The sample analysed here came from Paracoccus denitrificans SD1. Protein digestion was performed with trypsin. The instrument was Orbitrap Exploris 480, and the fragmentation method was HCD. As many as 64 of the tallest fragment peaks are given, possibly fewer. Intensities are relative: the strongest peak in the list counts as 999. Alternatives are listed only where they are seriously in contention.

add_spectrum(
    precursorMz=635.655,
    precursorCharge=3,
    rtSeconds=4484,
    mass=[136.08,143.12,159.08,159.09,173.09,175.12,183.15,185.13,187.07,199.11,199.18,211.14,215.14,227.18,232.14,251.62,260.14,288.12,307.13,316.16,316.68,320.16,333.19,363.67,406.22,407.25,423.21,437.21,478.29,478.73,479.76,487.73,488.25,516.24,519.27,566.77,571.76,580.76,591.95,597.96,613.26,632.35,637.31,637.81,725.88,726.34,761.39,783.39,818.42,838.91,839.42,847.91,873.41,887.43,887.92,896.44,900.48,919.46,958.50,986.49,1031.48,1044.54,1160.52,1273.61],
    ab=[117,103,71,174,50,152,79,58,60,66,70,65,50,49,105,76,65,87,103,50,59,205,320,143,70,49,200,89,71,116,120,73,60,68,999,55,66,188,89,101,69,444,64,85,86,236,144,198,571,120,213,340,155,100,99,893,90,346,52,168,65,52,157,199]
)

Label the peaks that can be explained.
175.12 = y1 +R, 232.14 = y2 +G, 333.19 = y3 +T, 519.27 = y4 +W, 260.14 = y4^2, 632.35 = y5 +I, 316.68 = y5^2, 761.39 = y6 +E, 818.42 = y7 +G, 919.46 = y8 +T, 725.88 = y12^2, 783.39 = y13^2 +D, 847.91 = y14^2 +E, 896.44 = y15^2 +P, 597.96 = y15^3, 211.14 = b2 +LP, 726.34 = b6, 363.67 = b6^2, 839.42 = b7 +L, 986.49 = b8 +F, 1273.61 = b11 +TGE, 637.31 = b11^2, 316.16 = y3-NH3, 251.62 = y4-NH3^2, 838.91 = y14-H2O^2, 887.43 = y15-H2O^2, 887.92 = y15-NH3^2, 183.15 = a2, 958.50 = a8, 159.08 = int TG, 187.07 = int GE, 288.12 = int TGE, 613.26 = int PEDRD, 159.09 = imm. W, 637.81 = b11^2 iso1

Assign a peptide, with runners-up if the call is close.
1. LPEDRDLFTGEIWTGR - 99%